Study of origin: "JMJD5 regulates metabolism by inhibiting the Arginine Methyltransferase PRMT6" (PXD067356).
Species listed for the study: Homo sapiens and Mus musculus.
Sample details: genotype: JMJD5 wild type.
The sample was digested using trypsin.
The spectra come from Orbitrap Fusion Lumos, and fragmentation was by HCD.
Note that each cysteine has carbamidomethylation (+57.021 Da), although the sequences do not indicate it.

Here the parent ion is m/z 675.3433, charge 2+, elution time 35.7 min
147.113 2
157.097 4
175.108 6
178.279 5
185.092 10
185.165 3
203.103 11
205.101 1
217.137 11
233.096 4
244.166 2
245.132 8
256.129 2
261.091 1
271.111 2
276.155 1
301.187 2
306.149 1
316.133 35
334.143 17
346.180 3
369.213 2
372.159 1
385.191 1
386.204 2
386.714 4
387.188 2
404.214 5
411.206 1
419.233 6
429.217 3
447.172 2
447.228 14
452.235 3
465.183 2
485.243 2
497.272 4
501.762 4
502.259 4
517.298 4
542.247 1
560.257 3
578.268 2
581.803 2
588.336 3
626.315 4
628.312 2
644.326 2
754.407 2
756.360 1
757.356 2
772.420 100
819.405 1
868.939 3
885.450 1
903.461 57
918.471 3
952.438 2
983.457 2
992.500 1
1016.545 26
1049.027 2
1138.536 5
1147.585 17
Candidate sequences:
- TTMIMPSALQEK, very high, 99%
Modifications: none
Molecular formula: C57H100N14O19S2
Theoretical neutral mass: 1348.6731 Da
Precursor mass error: -0.7 ppm
Bonds covered: 9 of 11
Taxon: Homo sapiens
Precursor neutral mass: 1348.672 Da
Matched peaks: 147.113 y1; 175.108 a2; 185.092 b2-H2O; 203.103 b2; 205.101 int(TM-CO); 217.137 int(MI-CO); 233.096 int(TM); 245.132 int(MI); 256.129 int(PSA); 276.155 y2; 306.149 a3; 316.133 b3-H2O; 334.143 b3; 346.180 int(TMI); 369.213 int(PSAL); 386.204 y3-H2O; 386.714 y7(2+); 387.188 y3-NH3; 404.214 y3; 419.233 a4; 429.217 b4-H2O; 447.228 b4; 452.235 y8(2+); 497.272 int(PSALQ); 517.298 y4; 560.257 b5-H2O; 578.268 b5; 588.336 y5; 626.315 int(PSALQE); 754.407 y7-H2O; 772.420 y7; 885.450 y8-H2O; 903.461 y8; 1016.545 y9; 1147.585 y10